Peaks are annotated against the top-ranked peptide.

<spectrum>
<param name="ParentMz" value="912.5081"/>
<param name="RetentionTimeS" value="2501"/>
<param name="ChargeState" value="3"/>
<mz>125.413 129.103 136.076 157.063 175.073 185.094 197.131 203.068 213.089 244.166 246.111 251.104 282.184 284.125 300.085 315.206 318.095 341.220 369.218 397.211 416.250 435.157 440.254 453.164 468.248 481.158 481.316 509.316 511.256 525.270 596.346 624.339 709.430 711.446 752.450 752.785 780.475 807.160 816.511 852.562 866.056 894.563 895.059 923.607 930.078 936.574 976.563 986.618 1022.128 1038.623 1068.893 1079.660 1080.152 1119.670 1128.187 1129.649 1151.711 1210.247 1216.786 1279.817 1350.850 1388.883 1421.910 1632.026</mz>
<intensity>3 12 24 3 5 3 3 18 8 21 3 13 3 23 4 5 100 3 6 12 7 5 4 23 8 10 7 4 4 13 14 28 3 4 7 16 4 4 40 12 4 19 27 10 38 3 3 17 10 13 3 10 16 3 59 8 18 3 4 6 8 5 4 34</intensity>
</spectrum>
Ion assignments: [(129.103, "y1-H2O"), (136.076, "imm Y"), (175.073, "a2"), (185.094, "internal PD-CO"), (197.131, "internal VP"), (203.068, "b2"), (213.089, "internal PD"), (244.166, "y2"), (282.184, "internal PLA"), (284.125, "internal PDA"), (300.085, "b3-H2O"), (315.206, "y3"), (318.095, "b3"), (341.220, "internal LAGV"), (397.211, "internal PDAL"), (416.250, "y4"), (453.164, "a4"), (468.248, "internal PDALA"), (481.158, "b4"), (481.316, "internal PLAAK"), (525.270, "internal PDALAG"), (711.446, "y14^2"), (816.511, "y16^2"), (852.562, "y8"), (866.056, "y17^2"), (894.563, "y18^2"), (895.059, "y18^2 M+1"), (923.607, "y9"), (930.078, "y19^2"), (986.618, "y20^2"), (1022.128, "y21^2"), (1038.623, "y10"), (1079.660, "y22^2"), (1080.152, "y22^2 M+1"), (1119.670, "y23-NH3^2"), (1128.187, "y23^2"), (1151.711, "y11"), (1279.817, "y12"), (1350.850, "y13"), (1421.910, "y14"), (1632.026, "y16")]
Rank 1: SDDYPDALAGVPLAAKLDAPILLTAPK (99%)
PTMs: none; Elemental formula: C125H203N29O39; Calculated monoisotopic mass: 2734.4793 Da; Precursor error: +8.5 ppm; Share of listed intensity explained: 81%; From protein: Lytic transglycosylase catalytic (DEACI_0519, A0A8S0XVF8)

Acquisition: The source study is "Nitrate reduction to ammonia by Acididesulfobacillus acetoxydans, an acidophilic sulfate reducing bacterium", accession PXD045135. The sample derives from Acididesulfobacillus acetoxydans. Conditions of this sample: strain: DSM 29876; material: cells; medium: anoxic basal medium with glycerol and yeast extract; time: mid-exponential phase; treatment: sulfate as electron acceptor (20 mM sulfate). The enzyme used for digestion was trypsin. Note that the data were acquired on Orbitrap Exploris 480 with HCD fragmentation.